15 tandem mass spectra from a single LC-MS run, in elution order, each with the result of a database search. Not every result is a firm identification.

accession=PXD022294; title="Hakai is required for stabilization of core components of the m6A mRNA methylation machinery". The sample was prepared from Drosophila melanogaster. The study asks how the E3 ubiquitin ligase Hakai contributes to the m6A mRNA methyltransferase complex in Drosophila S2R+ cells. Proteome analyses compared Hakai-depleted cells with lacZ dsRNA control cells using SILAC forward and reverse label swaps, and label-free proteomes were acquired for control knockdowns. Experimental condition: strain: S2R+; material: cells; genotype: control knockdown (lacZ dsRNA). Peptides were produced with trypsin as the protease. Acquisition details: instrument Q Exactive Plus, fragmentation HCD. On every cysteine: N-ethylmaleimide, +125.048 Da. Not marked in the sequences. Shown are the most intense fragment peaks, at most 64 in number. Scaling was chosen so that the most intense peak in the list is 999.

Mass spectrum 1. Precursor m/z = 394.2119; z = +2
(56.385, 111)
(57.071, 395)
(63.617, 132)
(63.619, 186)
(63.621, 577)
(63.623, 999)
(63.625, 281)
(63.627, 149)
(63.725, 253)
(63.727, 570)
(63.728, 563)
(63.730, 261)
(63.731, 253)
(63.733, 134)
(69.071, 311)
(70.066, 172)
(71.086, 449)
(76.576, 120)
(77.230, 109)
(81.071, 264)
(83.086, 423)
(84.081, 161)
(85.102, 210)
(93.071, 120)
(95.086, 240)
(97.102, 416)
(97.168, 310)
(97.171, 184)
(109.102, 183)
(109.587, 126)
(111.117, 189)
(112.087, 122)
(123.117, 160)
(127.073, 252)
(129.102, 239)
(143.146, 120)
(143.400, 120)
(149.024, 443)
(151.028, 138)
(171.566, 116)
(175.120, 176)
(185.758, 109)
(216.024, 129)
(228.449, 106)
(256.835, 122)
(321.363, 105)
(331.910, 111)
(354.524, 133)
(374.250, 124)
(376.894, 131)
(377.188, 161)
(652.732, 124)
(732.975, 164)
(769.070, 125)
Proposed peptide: unassigned

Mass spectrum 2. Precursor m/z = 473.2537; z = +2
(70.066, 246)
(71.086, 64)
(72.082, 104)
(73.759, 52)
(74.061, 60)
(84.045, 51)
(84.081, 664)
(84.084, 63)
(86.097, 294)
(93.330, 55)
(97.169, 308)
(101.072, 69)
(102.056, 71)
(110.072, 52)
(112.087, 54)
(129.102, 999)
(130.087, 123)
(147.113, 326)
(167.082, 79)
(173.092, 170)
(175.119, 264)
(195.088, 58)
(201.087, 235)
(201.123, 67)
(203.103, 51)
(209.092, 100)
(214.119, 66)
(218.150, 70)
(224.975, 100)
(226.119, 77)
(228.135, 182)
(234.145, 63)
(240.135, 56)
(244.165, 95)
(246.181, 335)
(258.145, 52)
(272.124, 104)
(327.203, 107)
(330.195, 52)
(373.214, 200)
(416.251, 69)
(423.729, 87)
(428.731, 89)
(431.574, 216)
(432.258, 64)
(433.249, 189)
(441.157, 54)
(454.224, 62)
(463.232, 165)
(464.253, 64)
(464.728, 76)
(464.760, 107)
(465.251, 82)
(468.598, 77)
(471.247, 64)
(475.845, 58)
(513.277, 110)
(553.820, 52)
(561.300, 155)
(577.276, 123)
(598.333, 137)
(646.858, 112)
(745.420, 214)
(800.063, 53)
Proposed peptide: AEAIEKER
P(correct): 55%
Peak annotations:
175.119  y1
432.258  y3
561.300  y4
745.420  y6
373.214  y6(2+)
201.087  b2
272.124  b3
428.731  y7-H2O(2+)
173.092  a2
464.253  precursor-H2O(2+)
84.045  E-H2O immonium
84.081  K-NH3 immonium
86.097  L/I immonium
102.056  E immonium
112.087  R-NH3 immonium

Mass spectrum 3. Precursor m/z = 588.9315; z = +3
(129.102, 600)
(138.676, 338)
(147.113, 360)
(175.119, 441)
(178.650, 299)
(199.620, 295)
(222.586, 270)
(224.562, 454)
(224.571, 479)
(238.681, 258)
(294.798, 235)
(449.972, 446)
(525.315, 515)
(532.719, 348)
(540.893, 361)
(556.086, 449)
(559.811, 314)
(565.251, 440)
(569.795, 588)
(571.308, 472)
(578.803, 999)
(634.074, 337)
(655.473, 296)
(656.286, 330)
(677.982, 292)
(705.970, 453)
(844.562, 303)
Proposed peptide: not identified

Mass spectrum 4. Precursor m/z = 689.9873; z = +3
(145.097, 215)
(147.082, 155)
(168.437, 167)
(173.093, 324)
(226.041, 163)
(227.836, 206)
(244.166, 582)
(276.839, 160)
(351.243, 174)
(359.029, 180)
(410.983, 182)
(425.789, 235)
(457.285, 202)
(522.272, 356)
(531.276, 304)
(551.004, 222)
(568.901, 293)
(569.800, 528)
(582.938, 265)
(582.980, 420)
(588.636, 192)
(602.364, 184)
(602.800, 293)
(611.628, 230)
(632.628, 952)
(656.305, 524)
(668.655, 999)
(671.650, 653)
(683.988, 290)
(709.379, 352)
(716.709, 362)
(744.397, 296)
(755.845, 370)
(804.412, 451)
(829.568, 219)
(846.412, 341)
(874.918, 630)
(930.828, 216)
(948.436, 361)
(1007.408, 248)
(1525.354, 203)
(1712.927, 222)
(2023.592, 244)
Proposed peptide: TAM[Oxidation]GGENKSDEKGTVSSEPK
P(correct): 90%
Bond coverage: 7 of 19
Taxon: Drosophila melanogaster
Peak annotations:
244.166  y2
804.412  y8
531.276  y10(2+)
846.412  y16(2+)
874.918  y17(2+)
948.436  y18(2+)
632.628  y18(3+)
656.305  y19(3+)
173.093  b2
1007.408  b10
522.272  y10-H2O(2+)
145.097  a2
668.655  precursor-CH4SO(3+)
683.988  precursor-H2O(3+)

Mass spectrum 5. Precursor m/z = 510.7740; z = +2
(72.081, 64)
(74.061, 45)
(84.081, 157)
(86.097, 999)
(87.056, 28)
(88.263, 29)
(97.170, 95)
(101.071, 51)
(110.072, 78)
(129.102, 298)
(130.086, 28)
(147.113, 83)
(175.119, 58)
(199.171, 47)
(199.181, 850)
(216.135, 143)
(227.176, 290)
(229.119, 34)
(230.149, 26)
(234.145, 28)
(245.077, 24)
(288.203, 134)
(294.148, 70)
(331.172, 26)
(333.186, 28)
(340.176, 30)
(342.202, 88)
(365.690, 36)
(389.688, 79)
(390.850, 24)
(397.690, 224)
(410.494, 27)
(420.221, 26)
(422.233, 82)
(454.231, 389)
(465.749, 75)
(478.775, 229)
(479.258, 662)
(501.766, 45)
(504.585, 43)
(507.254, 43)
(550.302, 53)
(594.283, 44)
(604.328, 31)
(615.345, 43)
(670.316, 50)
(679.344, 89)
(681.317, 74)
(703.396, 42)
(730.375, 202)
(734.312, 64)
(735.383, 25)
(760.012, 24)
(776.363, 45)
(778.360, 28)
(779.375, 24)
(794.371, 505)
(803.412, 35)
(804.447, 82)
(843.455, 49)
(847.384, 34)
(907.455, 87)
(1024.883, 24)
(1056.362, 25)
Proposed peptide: LLDEQKM[Oxidation]K
P(correct): 90%
Bond coverage: 6 of 7
Peak annotations:
147.113  y1
294.148  y2
550.302  y4
679.344  y5
340.176  y5(2+)
794.371  y6
397.690  y6(2+)
907.455  y7
454.231  y7(2+)
227.176  b2
342.202  b3
129.102  y1-H2O
130.086  y1-NH3
230.149  y2-CH4SO
615.345  y5-CH4SO
331.172  y5-H2O(2+)
730.375  y6-CH4SO
776.363  y6-H2O
365.690  y6-CH4SO(2+)
843.455  y7-CH4SO
422.233  y7-CH4SO(2+)
199.181  a2
478.775  precursor-CH4SO(2+)
501.766  precursor-H2O(2+)
229.119  LD internal
245.077  DE internal
84.081  K-NH3 immonium
86.097  L/I immonium
101.071  Q immonium

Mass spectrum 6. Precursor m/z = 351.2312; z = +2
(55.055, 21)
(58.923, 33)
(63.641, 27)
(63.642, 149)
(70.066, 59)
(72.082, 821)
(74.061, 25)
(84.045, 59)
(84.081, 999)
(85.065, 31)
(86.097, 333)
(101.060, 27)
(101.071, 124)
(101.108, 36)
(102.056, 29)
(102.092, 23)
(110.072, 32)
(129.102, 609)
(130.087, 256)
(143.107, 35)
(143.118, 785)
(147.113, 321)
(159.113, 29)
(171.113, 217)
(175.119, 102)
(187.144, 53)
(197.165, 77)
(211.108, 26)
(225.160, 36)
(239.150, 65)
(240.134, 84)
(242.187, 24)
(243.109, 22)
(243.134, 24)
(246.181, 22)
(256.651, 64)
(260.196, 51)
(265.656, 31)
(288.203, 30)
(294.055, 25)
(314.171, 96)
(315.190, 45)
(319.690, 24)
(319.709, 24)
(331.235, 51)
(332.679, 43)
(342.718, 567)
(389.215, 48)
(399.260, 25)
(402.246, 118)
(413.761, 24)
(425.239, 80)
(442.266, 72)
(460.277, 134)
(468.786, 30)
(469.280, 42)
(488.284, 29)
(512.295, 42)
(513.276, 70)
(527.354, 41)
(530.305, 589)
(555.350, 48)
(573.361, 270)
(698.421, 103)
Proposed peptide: no peptide assigned

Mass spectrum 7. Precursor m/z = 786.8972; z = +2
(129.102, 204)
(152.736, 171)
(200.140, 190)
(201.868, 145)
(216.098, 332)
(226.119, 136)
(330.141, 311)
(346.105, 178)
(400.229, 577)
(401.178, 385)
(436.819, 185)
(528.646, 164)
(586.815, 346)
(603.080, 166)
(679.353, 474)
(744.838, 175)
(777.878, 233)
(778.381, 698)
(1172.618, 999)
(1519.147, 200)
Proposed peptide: SQNAPQGYAQKPQR
P(correct): 90%
Bond coverage: 4 of 13
Taxon: Drosophila melanogaster
Peak annotations:
400.229  y3
1172.618  y10
586.815  y10(2+)
679.353  y12(2+)
216.098  b2
330.141  b3
401.178  b4
778.381  precursor-NH3(2+)
226.119  PQ internal

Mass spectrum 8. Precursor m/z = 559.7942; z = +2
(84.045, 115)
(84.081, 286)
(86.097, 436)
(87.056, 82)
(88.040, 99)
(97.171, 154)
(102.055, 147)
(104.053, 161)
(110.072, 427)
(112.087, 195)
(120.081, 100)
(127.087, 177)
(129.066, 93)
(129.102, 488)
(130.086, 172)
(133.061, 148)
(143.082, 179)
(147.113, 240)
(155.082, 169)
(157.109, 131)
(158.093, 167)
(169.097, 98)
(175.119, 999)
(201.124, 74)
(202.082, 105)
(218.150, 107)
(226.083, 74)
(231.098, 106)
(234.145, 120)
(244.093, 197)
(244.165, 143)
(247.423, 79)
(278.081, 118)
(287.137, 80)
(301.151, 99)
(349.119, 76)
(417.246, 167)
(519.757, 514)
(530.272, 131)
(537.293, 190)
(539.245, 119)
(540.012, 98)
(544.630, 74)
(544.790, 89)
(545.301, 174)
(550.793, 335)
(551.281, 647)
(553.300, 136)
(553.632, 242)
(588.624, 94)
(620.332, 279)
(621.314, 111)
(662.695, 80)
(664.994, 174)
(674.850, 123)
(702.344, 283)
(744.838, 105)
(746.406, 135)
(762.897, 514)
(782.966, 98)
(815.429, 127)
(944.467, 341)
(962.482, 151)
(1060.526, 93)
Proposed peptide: RSEVTELER
P(correct): 80%
Peak annotations:
175.119  y1
417.246  y3
746.406  y6
962.482  y8
702.344  b6
815.429  b7
944.467  b8
157.109  y1-H2O
158.093  y1-NH3
287.137  y2-NH3
550.793  precursor-H2O(2+)
551.281  precursor-NH3(2+)
84.045  E-H2O immonium
86.097  L/I immonium
102.055  E immonium
112.087  R-NH3 immonium

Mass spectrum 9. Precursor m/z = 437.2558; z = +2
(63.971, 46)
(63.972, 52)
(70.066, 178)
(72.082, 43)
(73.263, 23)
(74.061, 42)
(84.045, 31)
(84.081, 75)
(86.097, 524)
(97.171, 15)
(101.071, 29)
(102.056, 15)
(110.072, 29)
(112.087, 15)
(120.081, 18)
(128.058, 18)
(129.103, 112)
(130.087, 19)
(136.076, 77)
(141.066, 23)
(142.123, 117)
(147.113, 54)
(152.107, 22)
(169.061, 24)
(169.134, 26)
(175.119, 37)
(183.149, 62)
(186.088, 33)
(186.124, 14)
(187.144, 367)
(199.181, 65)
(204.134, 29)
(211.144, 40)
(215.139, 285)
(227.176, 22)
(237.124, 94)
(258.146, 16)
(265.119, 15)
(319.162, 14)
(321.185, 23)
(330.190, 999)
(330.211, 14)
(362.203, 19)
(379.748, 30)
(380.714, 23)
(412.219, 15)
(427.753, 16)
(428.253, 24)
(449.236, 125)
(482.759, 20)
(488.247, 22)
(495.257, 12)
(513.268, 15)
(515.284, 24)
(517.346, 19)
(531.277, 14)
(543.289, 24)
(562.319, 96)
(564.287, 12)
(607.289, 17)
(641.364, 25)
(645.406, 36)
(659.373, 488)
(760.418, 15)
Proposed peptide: ITPLSNTK
P(correct): 95%
Bond coverage: 6 of 7
Peak annotations:
147.113  y1
362.203  y3
449.236  y4
562.319  y5
659.373  y6
330.190  y6(2+)
760.418  y7
380.714  y7(2+)
215.139  b2
129.103  y1-H2O
130.087  y1-NH3
641.364  y6-H2O
321.185  y6-H2O(2+)
187.144  a2
428.253  precursor-H2O(2+)
183.149  PL-CO internal
211.144  PL internal
412.219  PLSN internal
513.268  PLSNT internal
70.066  P immonium
74.061  T immonium
84.081  K-NH3 immonium
86.097  L/I immonium

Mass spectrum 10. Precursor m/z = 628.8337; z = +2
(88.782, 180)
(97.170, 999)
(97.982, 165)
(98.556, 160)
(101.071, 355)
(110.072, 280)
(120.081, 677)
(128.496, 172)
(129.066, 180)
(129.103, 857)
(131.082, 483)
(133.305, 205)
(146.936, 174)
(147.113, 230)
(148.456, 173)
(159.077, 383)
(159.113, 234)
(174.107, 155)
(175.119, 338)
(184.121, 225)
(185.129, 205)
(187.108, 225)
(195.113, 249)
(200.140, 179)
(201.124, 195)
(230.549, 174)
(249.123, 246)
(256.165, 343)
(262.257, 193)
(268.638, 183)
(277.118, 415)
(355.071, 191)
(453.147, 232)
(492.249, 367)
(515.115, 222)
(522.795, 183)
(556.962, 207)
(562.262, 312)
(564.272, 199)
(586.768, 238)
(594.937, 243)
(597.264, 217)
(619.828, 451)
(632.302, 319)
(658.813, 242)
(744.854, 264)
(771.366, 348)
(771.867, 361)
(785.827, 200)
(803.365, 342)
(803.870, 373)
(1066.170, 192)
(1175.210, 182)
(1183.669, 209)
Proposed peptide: unknown

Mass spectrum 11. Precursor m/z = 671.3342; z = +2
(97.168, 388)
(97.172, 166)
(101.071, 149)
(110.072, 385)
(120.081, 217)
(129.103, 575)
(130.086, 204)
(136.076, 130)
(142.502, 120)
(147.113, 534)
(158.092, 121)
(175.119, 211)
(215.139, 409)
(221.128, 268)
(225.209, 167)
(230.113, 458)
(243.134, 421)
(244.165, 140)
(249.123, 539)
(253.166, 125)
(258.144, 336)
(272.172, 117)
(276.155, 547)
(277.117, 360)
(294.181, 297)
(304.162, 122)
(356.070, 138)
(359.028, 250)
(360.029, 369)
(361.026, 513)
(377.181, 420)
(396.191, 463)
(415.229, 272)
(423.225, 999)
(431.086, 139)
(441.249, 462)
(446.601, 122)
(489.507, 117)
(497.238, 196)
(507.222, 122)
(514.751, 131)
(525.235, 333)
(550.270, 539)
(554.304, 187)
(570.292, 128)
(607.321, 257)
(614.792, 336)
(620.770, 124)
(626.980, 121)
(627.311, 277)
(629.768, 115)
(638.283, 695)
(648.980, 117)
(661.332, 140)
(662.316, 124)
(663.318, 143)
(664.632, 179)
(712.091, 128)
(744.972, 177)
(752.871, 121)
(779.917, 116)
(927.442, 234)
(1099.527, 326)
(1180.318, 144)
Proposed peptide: IEATMNQHLER
P(correct): 90%
Bond coverage: 7 of 10
Taxon: Drosophila melanogaster
Peak annotations:
175.119  y1
304.162  y2
554.304  y4
927.442  y7
514.751  y8(2+)
1099.527  y9
550.270  y9(2+)
614.792  y10(2+)
243.134  b2
158.092  y1-NH3
215.139  a2
101.071  Q immonium
110.072  H immonium

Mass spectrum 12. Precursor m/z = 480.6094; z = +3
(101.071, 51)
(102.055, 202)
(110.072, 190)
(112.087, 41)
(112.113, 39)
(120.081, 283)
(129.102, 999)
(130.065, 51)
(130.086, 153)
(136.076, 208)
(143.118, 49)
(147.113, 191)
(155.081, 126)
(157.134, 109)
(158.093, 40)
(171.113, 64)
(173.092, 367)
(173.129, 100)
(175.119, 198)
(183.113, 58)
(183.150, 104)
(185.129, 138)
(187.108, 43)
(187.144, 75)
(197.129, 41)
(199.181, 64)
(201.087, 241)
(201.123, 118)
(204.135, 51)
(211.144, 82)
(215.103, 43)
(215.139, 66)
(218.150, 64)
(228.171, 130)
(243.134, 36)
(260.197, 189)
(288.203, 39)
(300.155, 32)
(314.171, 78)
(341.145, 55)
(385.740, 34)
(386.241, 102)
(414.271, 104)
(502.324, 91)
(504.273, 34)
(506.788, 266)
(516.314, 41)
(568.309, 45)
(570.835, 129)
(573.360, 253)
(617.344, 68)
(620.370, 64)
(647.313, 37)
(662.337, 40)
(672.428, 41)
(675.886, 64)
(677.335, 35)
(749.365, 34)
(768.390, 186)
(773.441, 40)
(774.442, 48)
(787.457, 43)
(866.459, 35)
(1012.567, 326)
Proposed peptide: none found

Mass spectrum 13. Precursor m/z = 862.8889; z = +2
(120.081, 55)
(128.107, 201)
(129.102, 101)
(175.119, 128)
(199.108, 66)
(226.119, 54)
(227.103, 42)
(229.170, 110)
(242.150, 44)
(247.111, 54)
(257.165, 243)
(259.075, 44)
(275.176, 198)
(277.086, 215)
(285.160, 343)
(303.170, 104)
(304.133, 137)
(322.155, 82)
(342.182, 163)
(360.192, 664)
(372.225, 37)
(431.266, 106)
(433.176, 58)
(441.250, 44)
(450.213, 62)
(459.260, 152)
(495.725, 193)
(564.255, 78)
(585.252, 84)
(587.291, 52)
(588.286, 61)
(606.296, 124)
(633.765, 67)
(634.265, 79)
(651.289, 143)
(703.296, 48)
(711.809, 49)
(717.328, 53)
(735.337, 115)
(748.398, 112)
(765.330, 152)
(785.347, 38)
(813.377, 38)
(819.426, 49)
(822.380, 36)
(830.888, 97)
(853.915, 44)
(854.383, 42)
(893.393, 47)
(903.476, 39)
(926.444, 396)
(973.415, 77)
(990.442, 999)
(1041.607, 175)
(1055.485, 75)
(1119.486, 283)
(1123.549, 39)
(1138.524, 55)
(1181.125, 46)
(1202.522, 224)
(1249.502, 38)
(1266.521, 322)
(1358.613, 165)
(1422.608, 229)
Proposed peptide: unassigned

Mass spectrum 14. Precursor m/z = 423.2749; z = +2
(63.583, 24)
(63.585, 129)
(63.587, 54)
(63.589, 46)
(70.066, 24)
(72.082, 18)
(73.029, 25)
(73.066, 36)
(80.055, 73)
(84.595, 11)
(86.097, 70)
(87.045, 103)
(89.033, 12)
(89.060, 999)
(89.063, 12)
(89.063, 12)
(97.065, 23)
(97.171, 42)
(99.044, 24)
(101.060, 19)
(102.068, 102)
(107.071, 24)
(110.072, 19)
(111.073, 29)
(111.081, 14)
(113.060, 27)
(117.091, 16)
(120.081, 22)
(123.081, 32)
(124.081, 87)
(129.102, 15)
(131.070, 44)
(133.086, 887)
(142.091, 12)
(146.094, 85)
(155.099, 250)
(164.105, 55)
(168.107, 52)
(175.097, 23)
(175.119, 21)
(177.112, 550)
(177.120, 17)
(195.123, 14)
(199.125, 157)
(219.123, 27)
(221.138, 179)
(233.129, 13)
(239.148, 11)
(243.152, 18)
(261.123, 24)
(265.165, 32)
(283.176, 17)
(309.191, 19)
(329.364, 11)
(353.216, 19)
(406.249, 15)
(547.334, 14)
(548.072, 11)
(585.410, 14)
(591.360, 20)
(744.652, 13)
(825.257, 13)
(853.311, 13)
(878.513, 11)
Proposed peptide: unknown

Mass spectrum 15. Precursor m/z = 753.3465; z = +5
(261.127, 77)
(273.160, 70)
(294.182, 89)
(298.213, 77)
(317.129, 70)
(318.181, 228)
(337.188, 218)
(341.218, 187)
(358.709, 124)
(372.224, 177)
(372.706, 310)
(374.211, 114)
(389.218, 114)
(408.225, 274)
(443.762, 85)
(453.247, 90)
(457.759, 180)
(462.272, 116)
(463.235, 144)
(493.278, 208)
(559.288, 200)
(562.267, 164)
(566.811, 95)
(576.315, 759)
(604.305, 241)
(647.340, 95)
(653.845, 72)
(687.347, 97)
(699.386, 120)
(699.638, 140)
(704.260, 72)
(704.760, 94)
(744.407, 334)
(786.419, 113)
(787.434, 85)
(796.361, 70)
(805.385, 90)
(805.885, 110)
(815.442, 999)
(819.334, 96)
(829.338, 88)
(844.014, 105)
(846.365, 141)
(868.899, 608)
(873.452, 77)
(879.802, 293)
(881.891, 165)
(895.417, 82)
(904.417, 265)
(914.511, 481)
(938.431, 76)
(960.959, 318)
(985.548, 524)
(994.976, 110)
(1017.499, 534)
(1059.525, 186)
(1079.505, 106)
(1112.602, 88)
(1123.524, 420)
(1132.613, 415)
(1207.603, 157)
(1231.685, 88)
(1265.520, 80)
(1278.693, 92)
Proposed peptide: unidentified